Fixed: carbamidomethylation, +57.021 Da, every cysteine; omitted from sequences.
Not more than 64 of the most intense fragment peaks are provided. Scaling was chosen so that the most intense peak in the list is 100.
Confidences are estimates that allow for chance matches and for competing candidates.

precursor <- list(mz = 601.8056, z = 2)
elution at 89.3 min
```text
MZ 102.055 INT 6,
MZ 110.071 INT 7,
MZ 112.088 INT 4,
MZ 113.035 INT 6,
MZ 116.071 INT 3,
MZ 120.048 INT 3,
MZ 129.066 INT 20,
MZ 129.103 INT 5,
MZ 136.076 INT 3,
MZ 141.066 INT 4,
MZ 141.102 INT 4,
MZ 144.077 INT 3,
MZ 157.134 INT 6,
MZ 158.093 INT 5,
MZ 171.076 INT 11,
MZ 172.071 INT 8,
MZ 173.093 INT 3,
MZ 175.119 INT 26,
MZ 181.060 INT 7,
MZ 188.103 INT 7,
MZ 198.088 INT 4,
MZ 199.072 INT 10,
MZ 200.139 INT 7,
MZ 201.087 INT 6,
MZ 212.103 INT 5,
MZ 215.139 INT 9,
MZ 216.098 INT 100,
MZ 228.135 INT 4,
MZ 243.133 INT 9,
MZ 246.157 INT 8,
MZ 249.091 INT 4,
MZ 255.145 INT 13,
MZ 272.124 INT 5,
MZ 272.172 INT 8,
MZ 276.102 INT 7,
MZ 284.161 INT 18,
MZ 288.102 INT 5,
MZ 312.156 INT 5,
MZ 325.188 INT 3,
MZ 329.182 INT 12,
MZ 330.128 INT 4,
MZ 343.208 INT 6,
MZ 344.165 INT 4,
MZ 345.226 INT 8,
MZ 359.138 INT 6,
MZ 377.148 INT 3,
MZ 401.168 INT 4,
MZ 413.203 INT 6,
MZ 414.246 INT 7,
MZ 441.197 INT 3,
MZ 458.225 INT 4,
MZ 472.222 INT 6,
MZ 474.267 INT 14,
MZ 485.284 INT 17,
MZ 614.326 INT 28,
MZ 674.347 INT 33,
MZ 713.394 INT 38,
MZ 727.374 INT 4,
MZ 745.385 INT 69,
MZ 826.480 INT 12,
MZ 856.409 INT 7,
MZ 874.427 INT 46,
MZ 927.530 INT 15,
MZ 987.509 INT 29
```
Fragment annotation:
102.055,immonium E
112.088,immonium R-17
158.093,y1-17
173.093,int(EA-28)
175.119,y1
188.103,a2
198.088,b2-18
199.072,b2-17
200.139,int(NL-28)
201.087,int(EA)
215.139,int(LE-28)
216.098,b2
228.135,int(NL)
243.133,int(LE)
246.157,y2
272.124,int(EAA)
312.156,b3-17
329.182,b3
330.128,int(AEE)
345.226,y3
401.168,int(EAAE)
441.197,b4-17
458.225,b4
474.267,y4
674.347,y6
727.374,y7-18
745.385,y7
856.409,y8-18
874.427,y8
987.509,y9
Candidate: TNLEAAEEVAR
Confidence: secure
Not ruled out: none in contention
Modifications: none | Chemical formula: C49H83N15O20 | Monoisotopic mass: 1201.5939 Da | Intensity explained: 60% | Bond coverage: 8 of 10 | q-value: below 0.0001 | Species: Bordetella bronchiseptica | Residues the ladder does not order: T1-N2, A6-E7
Looks chimeric with: AGM(+15.99)TLVEAAAPR, charge 2, m/z 601.81; its peaks: b2 129.066, y2 272.172, b3 276.102, y3 343.208, b4 377.148, y4 414.246, y5 485.284, y6 614.326, y7 713.394, y8 826.480, y9 927.530

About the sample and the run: Biological source: Bordetella bronchiseptica. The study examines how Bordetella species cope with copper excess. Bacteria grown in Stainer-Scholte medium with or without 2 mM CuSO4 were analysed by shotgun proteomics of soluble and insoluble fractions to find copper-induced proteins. Experimental condition: material: cells; medium: Stainer-Scholte medium. The proteins underwent trypsin digestion. Instrument for these spectra: Q Exactive.